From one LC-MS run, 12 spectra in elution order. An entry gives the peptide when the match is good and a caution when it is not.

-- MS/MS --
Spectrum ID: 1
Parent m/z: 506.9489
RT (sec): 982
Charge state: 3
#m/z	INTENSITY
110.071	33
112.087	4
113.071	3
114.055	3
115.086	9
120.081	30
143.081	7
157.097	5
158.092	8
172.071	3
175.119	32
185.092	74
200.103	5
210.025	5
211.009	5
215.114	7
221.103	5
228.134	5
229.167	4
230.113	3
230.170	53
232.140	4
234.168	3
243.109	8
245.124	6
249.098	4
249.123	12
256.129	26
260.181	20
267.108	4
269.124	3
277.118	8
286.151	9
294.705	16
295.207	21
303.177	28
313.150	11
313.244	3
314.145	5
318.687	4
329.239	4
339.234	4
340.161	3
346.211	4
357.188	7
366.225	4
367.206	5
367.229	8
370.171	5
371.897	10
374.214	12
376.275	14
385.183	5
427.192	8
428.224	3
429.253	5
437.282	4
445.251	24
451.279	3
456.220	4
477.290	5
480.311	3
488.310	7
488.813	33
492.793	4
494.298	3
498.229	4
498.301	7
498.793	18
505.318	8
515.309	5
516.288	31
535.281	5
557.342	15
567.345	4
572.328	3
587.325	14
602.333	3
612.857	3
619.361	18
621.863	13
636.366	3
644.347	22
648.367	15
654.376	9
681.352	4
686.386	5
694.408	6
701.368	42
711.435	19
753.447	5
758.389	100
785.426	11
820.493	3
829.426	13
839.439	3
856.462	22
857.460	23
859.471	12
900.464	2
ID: FEEHK(tmt)NEK(tmt) [near certain]
Assignments:
Imm-H	110.07
Imm-F	120.08
intact tag	230.17
a2	249.12
b2	277.12
y5(3+)	371.90
y1	376.28
y4(2+)	488.81
y2	505.32
y5(2+)	557.34
y3-NH3	602.33
y6-H2O(2+)	612.86
y3	619.36
y6(2+)	621.86
y7(2+)	686.39

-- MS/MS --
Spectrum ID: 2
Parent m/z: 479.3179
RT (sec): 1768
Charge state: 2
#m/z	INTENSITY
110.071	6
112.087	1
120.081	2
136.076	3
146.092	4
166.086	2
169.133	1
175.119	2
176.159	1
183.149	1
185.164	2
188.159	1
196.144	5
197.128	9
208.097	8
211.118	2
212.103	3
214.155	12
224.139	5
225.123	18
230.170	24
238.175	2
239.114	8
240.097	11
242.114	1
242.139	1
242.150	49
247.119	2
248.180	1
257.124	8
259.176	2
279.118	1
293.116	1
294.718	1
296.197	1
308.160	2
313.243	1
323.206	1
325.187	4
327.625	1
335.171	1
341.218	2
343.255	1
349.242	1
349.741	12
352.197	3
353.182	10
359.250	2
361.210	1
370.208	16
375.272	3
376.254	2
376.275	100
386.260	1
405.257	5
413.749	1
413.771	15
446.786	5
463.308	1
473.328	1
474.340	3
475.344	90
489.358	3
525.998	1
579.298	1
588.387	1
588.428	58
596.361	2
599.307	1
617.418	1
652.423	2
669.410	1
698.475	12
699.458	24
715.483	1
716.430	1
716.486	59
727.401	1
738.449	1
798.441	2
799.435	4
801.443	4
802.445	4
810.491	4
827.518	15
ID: none found

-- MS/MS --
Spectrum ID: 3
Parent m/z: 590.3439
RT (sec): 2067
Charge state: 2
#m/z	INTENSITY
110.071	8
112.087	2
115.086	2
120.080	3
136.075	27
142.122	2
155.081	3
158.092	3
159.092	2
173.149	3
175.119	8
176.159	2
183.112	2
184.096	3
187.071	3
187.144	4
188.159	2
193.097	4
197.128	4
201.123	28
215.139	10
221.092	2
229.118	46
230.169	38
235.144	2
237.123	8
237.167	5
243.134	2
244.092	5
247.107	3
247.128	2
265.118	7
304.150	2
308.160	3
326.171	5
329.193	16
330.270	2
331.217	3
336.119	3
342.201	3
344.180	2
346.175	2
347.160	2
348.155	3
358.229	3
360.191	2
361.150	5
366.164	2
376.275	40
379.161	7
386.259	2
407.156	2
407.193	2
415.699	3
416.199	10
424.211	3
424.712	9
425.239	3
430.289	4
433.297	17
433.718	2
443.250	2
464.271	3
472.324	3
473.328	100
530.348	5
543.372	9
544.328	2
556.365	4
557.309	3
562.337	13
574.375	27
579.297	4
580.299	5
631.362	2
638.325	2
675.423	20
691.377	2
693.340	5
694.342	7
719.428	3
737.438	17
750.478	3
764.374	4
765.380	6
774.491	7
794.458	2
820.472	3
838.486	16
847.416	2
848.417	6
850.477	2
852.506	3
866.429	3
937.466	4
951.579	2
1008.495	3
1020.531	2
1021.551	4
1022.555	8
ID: VEITYTPK(tmt) [near certain]
Assignments:
Imm-Y	136.08
int(IT-CO)	187.14
int(IT-H2O)	197.13
a2	201.12
int(IT)	215.14
b2	229.12
intact tag	230.17
int(TY-CO)	237.12
int(EI)	243.13
int(TY-H2O)	247.11
int(TY)	265.12
int(EIT-H2O)	326.17
b3	342.20
int(EIT)	344.18
int(TYT-H2O)	348.16
int(TYT)	366.16
y1	376.28
b4-H2O	425.24
b4	443.25
y2	473.33
y3-H2O	556.37
y3	574.38
y4-H2O	719.43
y4	737.44
y5-H2O	820.47
y5	838.49

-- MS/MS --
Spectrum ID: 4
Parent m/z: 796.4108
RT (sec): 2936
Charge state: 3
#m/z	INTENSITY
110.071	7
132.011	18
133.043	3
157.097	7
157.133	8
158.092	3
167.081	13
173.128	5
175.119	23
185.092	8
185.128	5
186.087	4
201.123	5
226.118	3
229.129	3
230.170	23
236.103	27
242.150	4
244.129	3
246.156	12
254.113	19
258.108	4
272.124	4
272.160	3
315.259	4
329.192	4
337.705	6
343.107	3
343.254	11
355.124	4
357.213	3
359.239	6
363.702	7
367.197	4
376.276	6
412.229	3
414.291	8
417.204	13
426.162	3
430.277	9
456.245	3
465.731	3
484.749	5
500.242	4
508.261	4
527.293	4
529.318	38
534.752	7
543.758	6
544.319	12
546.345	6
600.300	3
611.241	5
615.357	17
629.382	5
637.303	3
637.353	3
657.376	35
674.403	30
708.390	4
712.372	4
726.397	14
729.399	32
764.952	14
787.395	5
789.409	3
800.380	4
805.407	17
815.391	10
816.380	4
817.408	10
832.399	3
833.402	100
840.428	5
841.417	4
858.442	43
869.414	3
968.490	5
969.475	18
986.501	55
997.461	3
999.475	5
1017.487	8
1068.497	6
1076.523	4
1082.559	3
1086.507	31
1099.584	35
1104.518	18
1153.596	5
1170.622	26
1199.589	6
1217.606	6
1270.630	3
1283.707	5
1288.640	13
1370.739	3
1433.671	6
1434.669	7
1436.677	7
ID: (tmt)-IADQC(cam)P(ox)SSLAIQENANALAR [likely]
Assignments:
Imm-C(cam)	133.04
int(LA-CO)	157.13
y1-NH3	158.09
int(SL-CO)	173.13
y1	175.12
int(LA)	185.13
int(NA)	186.09
int(SL)	201.12
y2-NH3	229.13
intact tag	230.17
int(IQ)	242.15
y2	246.16
int(QE)	258.11
int(SLA)	272.16
a1	315.26
b1	343.25
y3	359.24
b2	414.29
y4	430.28
y9-H2O(2+)	484.75
y5-NH3	527.29
b3	529.32
y5	544.32
y6	615.36
a4	629.38
b4	657.38
y7-NH3	712.37
y7	729.40
a5	789.41
b5-NH3	800.38
b5	817.41
y8-H2O	840.43
y8-NH3	841.42
y8	858.44
y9-H2O	968.49
y9-NH3	969.48
y9	986.50
b7-H2O	999.48
b7	1017.49
a8	1076.52
y10-NH3	1082.56
b8-H2O	1086.51
y10	1099.58
b8	1104.52
y11-NH3	1153.60
y11	1170.62
b9-H2O	1199.59
b9	1217.61
b10-H2O	1270.63
y12	1283.71
b10	1288.64
y13	1370.74

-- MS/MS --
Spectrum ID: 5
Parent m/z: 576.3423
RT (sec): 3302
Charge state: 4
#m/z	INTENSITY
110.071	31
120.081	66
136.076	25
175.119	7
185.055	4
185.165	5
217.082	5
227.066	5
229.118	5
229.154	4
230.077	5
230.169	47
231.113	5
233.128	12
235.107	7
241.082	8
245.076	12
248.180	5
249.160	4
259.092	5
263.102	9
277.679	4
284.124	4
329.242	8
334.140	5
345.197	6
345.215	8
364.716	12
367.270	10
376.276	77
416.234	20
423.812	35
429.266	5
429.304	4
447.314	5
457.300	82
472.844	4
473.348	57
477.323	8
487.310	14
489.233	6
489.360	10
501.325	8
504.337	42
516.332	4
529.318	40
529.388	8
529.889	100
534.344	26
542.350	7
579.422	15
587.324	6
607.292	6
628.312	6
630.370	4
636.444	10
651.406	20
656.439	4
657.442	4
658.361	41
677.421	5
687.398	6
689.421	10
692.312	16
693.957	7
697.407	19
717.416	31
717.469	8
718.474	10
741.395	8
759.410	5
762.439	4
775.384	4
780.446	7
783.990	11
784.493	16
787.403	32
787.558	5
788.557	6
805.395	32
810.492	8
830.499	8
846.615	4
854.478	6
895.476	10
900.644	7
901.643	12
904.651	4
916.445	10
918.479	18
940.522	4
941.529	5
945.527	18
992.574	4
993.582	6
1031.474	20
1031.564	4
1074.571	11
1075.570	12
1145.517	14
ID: (tmt)-DALEEEDNVLVLK(tmt)K(tmt) [near certain]
Cleavage: one end was not made by the enzyme
Assignments:
intact tag	230.17
b1	345.20
y2(2+)	367.27
y1	376.28
b2	416.23
y3(2+)	423.81
y4(2+)	473.35
a3	501.33
b3	529.32
y5(2+)	529.89
y6(2+)	579.42
a4	630.37
y7(2+)	636.44
b4	658.36
y8(2+)	693.96
a5	759.41
b5	787.40
y3	846.62
b6	916.45
b7	1031.47
b8	1145.52

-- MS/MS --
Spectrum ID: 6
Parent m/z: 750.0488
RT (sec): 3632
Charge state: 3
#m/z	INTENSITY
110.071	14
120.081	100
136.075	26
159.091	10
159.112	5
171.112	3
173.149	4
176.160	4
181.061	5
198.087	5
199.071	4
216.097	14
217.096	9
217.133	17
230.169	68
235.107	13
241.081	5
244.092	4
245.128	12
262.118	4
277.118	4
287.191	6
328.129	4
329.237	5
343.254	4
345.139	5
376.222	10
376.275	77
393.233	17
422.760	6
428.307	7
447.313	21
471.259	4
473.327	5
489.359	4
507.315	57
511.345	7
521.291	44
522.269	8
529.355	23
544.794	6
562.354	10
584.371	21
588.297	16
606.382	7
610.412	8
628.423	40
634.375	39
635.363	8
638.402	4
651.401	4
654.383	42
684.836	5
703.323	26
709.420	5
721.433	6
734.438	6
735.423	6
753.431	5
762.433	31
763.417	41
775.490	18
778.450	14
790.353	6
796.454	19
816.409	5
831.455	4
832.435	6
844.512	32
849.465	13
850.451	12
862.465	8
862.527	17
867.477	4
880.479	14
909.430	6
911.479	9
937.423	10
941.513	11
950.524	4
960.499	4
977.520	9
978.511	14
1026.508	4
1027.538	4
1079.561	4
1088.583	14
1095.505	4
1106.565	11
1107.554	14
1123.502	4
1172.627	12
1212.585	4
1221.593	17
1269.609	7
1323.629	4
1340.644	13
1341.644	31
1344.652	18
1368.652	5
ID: (tmt)-YQLQSQ(deam)ENFEPFMK(tmt) [toss-up]; alternatively (tmt)-YQLQSQEN(deam)FEPFMK(tmt) [long shot]; alternatively (tmt)-YQLQ(deam)SQENFEPFMK(tmt) [long shot]
Assignments, taking the likeliest candidate:
Imm-F	120.08
Imm-Y	136.08
intact tag	230.17
int(QSQ(deam))	345.14
y4(2+)	376.22
y1	376.28
b1	393.23
y2	507.32
b2	521.29
a3	606.38
b3	634.38
y3	654.38
a4	734.44
b4	762.43
b5-H2O	831.46
b5-NH3	832.44
b5	849.47
y5-H2O	862.47
y5	880.48
b6-H2O	960.50
b6	978.51
y6	1027.54
a7	1079.56
b7	1107.55
b8	1221.59
b9	1368.65

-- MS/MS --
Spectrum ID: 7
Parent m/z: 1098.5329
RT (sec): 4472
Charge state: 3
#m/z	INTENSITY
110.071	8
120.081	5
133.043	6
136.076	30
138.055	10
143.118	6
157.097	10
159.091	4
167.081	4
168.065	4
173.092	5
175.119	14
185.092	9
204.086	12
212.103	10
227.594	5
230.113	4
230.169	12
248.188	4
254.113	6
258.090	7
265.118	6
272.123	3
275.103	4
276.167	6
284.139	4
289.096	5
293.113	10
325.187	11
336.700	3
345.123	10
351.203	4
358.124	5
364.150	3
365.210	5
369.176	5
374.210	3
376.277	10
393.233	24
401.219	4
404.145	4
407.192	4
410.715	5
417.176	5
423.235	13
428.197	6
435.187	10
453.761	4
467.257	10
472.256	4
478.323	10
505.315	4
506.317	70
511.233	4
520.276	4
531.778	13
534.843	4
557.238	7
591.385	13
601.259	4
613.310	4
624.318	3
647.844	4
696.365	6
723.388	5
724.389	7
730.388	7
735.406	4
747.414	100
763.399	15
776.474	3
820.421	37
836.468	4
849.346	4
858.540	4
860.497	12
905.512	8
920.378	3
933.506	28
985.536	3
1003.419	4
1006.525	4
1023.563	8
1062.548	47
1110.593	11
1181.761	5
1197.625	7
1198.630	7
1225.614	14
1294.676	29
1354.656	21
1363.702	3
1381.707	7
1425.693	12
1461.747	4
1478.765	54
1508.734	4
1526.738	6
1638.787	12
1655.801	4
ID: (tmt)-YIPC(cam)GIEYEATQC(cam)PSPSSYIPNLFTR with an M+1 precursor [near certain]
Assignments:
Imm-F	120.08
Imm-C(cam)	133.04
Imm-Y	136.08
int(PS-CO)	157.10
int(PS-H2O)	167.08
int(AT)	173.09
y1	175.12
int(PS)	185.09
int(PN)	212.10
int(TQ)	230.11
intact tag	230.17
int(SPS-H2O)	254.11
int(PC(cam))	258.09
int(EY-CO)	265.12
int(SPS)	272.12
int(EY-H2O)	275.10
y2	276.17
int(QC(cam))	289.10
int(EY)	293.11
int(IPN)	325.19
int(C(cam)PS)	345.12
int(YEA)	364.15
y6-H2O(2+)	365.21
int(PSPS)	369.18
y6(2+)	374.21
b1	393.23
y3	423.24
int(IPC(cam)G)	428.20
int(PSSY)	435.19
int(PNLF)	472.26
a2	478.32
b2	506.32
int(PC(cam)GIE)	557.24
y11(2+)	647.84
y6-NH3	730.39
a4	735.41
y6	747.41
b4	763.40
b5	820.42
y7	860.50
a6	905.51
b6	933.51
y8-NH3	1006.53
y8	1023.56
b7	1062.55
y9	1110.59
y10	1197.63
y10 M+1	1198.63
b8	1225.61
y11	1294.68
b9	1354.66
y12-H2O	1363.70
y12	1381.71
b10	1425.69
y13-NH3	1461.75
y13	1478.77
b11-H2O	1508.73
b11	1526.74
y14	1638.79

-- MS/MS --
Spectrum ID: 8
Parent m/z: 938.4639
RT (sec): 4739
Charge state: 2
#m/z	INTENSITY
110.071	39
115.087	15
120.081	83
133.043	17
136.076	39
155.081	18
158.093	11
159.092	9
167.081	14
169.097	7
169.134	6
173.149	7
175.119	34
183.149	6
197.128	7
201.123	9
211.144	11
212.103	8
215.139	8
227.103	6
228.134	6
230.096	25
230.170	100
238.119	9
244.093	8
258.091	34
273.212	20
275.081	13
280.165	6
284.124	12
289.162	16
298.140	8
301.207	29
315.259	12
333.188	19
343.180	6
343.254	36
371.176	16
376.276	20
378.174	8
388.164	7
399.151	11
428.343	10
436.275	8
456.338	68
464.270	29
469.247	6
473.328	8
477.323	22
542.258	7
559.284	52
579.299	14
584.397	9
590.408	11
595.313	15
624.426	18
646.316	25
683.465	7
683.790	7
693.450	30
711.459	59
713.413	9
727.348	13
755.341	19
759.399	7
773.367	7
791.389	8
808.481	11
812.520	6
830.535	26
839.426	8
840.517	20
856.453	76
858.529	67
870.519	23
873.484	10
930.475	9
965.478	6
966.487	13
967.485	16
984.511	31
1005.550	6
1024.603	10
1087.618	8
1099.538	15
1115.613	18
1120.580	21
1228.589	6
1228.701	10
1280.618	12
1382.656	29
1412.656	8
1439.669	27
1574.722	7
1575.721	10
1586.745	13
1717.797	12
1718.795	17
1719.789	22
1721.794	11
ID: (tmt)-AYMC(cam)PLMTFIEGGR with an M+1 precursor [likely]
Assignments:
Imm-F	120.08
Imm-C(cam)	133.04
Imm-Y	136.08
y1-NH3	158.09
y1	175.12
intact tag	230.17
a1	273.21
y3	289.16
b1	301.21
a2	436.28
b2	464.27
b3	595.31
a4	727.35
b4	755.34
b6	965.48
b6 M+1	966.49
y10	1120.58
y11	1280.62
y13	1574.72
y13 M+1	1575.72

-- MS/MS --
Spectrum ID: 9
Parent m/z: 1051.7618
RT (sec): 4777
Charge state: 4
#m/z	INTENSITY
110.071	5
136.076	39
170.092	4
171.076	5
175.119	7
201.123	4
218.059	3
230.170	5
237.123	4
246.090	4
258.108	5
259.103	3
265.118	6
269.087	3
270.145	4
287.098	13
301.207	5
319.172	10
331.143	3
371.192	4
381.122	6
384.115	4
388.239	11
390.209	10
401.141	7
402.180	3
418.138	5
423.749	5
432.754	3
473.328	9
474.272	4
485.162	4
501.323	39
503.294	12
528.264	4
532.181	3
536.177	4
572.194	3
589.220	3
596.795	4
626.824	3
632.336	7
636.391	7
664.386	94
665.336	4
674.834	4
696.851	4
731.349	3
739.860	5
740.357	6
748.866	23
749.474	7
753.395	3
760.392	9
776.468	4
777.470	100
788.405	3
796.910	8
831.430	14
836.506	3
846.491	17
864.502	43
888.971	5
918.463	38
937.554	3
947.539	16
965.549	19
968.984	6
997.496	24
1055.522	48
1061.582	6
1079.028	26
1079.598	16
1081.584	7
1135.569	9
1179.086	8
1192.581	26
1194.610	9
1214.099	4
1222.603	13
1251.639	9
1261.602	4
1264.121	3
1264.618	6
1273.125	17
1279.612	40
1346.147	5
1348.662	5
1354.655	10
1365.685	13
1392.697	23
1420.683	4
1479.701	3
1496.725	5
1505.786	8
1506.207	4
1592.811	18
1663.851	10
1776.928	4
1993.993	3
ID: (tmt)-ASLYLSTNN(deam)GNMYTSSLYGC(cam)LASLLSHHSAQELAGSR [very likely]
Assignments:
Imm-H	110.07
Imm-Y	136.08
y1	175.12
int(SL)	201.12
int(GC(cam))	218.06
intact tag	230.17
int(YT-CO)	237.12
int(NM)	246.09
int(QE)	258.11
int(YT)	265.12
int(NN(deam)G)	287.10
b1	301.21
y3	319.17
int(GC(cam)L)	331.14
int(QEL)	371.19
int(YGC(cam))	381.12
b2	388.24
y4	390.21
int(NN(deam)GN)	401.14
int(GC(cam)LA)	402.18
int(N(deam)GNM)	418.14
a3	473.33
b3	501.32
y5	503.29
y10(2+)	528.26
y11(2+)	596.80
y6	632.34
a4	636.39
b4	664.39
y19(3+)	665.34
y13(2+)	696.85
a5	749.47
y14(2+)	753.40
y7	760.39
b5	777.47
y15(2+)	796.91
y8	831.43
a6	836.51
b6-H2O	846.49
b6	864.50
y17(2+)	888.97
y9	918.46
a7	937.55
b7-H2O	947.54
b7	965.55
y18(2+)	968.98
y19(2+)	997.50
y10	1055.52
b8-H2O	1061.58
y20(2+)	1079.03
b8	1079.60
y21(2+)	1135.57
y22(2+)	1179.09
y11	1192.58
b9	1194.61
y23-NH3(2+)	1214.10
y23(2+)	1222.60
b10	1251.64
y12-H2O	1261.60
y24-H2O(2+)	1264.12
y24-NH3(2+)	1264.62
y24(2+)	1273.13
y12	1279.61
y25-NH3(2+)	1346.15
b11-NH3	1348.66
y25(2+)	1354.66
b11	1365.69
y13	1392.70
b12-NH3	1479.70
b12	1496.73
y14	1505.79
y15	1592.81
y16	1663.85
y17	1776.93
y19	1993.99

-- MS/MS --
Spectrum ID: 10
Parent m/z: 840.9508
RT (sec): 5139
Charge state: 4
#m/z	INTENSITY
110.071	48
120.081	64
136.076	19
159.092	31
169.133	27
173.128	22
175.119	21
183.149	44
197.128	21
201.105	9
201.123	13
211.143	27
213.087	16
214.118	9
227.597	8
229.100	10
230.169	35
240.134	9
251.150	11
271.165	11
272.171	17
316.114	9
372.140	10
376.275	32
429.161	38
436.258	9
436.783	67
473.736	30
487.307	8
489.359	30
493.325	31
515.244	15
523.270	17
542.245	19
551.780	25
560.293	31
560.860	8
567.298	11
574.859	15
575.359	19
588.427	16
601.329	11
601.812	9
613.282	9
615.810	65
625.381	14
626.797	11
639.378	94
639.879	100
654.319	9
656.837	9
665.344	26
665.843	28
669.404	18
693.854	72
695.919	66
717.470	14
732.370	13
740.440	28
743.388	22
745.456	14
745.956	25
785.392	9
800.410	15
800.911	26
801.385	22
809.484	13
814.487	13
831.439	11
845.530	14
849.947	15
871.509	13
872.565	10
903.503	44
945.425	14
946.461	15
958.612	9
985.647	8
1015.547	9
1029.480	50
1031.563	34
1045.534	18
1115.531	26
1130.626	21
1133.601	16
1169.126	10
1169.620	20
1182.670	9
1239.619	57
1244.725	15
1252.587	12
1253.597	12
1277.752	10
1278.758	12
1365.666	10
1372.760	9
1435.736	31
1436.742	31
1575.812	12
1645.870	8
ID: (tmt)-YAHMVDVGQVGVNVP(ox)IPVPLPMFSFTGSR with an M+1 precursor [very likely]
Assignments:
Imm-H	110.07
Imm-F	120.08
Imm-Y	136.08
y1	175.12
intact tag	230.17
b6(2+)	473.74
y9(2+)	515.24
b7(2+)	523.27
b8(2+)	551.78
b3	601.33
b9(2+)	615.81
y6	654.32
b10-NH3(2+)	656.84
b10(2+)	665.34
b10(2+) M+1	665.84
b11(2+)	693.85
b4	732.37
b12(2+)	743.39
b13(2+)	800.41
b13(2+) M+1	800.91
y7	801.39
b5	831.44
b14(2+)	849.95
b6	946.46
y9	1029.48
b7	1045.53
y11	1239.62
y13	1435.74
y13 M+1	1436.74

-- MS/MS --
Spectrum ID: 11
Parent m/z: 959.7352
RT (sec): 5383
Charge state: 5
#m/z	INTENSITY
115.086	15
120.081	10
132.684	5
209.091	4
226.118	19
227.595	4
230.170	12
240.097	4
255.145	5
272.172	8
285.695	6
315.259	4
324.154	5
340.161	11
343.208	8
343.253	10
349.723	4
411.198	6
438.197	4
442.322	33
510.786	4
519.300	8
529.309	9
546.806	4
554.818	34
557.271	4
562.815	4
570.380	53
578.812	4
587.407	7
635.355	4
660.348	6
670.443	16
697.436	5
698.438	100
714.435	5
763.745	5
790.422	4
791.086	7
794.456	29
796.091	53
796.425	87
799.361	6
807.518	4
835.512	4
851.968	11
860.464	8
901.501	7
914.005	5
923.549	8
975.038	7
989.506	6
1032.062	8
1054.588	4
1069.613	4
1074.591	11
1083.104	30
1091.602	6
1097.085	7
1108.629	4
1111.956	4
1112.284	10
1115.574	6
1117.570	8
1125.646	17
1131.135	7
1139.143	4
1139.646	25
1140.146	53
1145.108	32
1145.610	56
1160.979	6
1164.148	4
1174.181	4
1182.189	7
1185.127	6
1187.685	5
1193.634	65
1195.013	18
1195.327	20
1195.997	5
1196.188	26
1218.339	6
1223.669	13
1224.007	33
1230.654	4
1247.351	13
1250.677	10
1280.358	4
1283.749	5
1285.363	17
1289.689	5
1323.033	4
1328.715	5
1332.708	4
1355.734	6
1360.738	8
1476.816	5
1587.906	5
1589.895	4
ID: (tmt)-LVQQPQNASTFINRPALGILP(ox)PENFVDK(tmt)LQESLMSVAPR with an M+2 precursor [very likely]; alternatively (tmt)-LVQQPQNASTFINRPALGILPP(ox)ENFVDK(tmt)LQESLMSVAPR with an M+2 precursor [long shot]
Assignments, taking the likeliest candidate:
Imm-F	120.08
intact tag	230.17
y2-NH3	255.15
y2	272.17
a1	315.26
int(PQN)	340.16
y3	343.21
b1	343.25
int(PQNA)	411.20
b2	442.32
y5	529.31
b3	570.38
y6	660.35
a4	670.44
b4	698.44
int(DK(tmt)LQ)	714.44
y18(3+)	763.75
y12(2+)	794.46
y13(2+)	851.97
y8	860.46
y14(2+)	901.50
b14(2+)	914.01
b6	923.55
y15(2+)	975.04
y9	989.51
y16(2+)	1032.06
b17(2+)	1054.59
b18-NH3(2+)	1074.59
b18(2+)	1083.10
b8-NH3	1091.60
b8	1108.63
y10	1117.57
b19-NH3(2+)	1131.14
b19(2+)	1139.65
b19(2+) M+1	1140.15
y18(2+)	1145.11
y18(2+) M+1	1145.61
b20(2+)	1196.19
y11	1230.65
y12	1587.91

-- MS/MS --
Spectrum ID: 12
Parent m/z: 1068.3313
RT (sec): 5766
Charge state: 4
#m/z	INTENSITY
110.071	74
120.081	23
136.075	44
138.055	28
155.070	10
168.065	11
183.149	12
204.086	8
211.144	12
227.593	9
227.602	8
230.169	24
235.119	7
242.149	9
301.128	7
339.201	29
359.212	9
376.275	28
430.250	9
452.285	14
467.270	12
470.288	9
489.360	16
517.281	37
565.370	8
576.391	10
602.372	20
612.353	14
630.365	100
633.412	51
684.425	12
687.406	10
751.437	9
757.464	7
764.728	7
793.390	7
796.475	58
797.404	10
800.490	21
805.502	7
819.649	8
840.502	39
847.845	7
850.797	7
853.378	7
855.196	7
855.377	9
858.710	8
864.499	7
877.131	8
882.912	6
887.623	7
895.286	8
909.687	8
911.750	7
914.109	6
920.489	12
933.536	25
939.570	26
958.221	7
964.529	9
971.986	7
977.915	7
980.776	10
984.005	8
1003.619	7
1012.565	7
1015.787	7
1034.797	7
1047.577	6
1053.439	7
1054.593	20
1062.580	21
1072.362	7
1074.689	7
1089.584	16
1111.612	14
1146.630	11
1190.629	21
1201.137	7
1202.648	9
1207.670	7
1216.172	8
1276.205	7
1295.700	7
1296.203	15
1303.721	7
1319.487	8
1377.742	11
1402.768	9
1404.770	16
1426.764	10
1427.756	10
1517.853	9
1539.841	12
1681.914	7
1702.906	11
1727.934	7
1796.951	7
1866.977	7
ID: (tmt)-EASIPIVN(deam)GLSDLYHPIQILADYLTLQEHYGSLK(tmt) [near certain]
Assignments:
Imm-H	110.07
Imm-Y	136.08
int(IP-CO)	183.15
int(IP)	211.14
intact tag	230.17
int(HP)	235.12
int(IQ)	242.15
int(YH)	301.13
int(PIQ)	339.20
b1	359.21
y1	376.28
b2	430.25
int(PIQI)	452.29
y6(2+)	467.27
y2	489.36
b3	517.28
int(PIQIL)	565.37
y3	576.39
a4	602.37
b4-H2O	612.35
b4	630.37
y4	633.41
y5	796.48
b6	840.50
b15(2+)	920.49
y6	933.54
b7	939.57
b8	1054.59
y7	1062.58
b18(2+)	1089.58
b9	1111.61
y8	1190.63
b10-NH3	1207.67
y19(2+)	1216.17
b22(2+)	1295.70
b22(2+) M+1	1296.20
y9	1303.72
y10	1404.77
b12	1426.76
b12 M+1	1427.76
y11	1517.85
b13	1539.84
b14	1702.91
y14	1866.98

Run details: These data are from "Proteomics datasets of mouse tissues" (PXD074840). The sample was obtained from Mus musculus. The protein sample was treated with trypsin for digestion. The instrument in this experiment was Orbitrap Exploris 240; ions were fragmented by HCD.